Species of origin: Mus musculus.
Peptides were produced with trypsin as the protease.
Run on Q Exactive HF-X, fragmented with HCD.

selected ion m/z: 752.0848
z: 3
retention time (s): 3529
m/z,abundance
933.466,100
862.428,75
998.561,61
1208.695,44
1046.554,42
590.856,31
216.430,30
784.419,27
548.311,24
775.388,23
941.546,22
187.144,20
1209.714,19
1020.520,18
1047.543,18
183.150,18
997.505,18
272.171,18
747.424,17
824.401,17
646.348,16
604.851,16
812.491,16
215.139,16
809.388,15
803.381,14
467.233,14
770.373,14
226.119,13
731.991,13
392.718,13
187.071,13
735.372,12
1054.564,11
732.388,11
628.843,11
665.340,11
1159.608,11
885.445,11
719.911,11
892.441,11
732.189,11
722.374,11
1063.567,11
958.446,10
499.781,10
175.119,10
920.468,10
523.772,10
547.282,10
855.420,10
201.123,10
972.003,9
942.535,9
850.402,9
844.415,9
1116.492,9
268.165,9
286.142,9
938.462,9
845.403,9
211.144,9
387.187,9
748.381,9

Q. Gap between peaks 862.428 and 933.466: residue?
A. A residue mass of 71.037, that of alanine (A), matches the observed gap of 71.038.

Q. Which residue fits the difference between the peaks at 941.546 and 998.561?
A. The separation is 57.015, consistent with glycine (G) at residue mass 57.021.

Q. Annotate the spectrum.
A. 547.28: y4, 646.35: y5 +V, 775.39: y6 +E, 862.43: y7 +S, 933.47: y8 +A, 467.23: y8 2+, 1046.55: y9 +L, 523.77: y9 2+, 628.84: y11 2+ +PL, 215.14: b2 +LT, 812.49: b8, 941.55: b9 +E, 998.56: b10 +G, 499.78: b10 2+, 548.31: b11 2+ +P, 1208.70: b12 +L, 604.85: b12 2+, 1054.56: b20 2+, 844.42: y7-H2O, 845.40: y7-NH3, 187.14: a2, 183.15: int(PL-CO), 187.07: int(EG), 201.12: int(SL), 211.14: int(PL), 268.17: int(GPL), 387.19: int(ASEV)

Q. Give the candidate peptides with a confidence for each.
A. LTSLRAGIEGPLLASEVERDK
Assignment confidence: 99%
Other contenders: none close

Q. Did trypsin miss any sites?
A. missed=2; after R5 and R19.

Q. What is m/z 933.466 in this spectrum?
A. The identity of the m/z 933.466 peak is y8: the last 8 residues (ASEVERDK), charge 1+.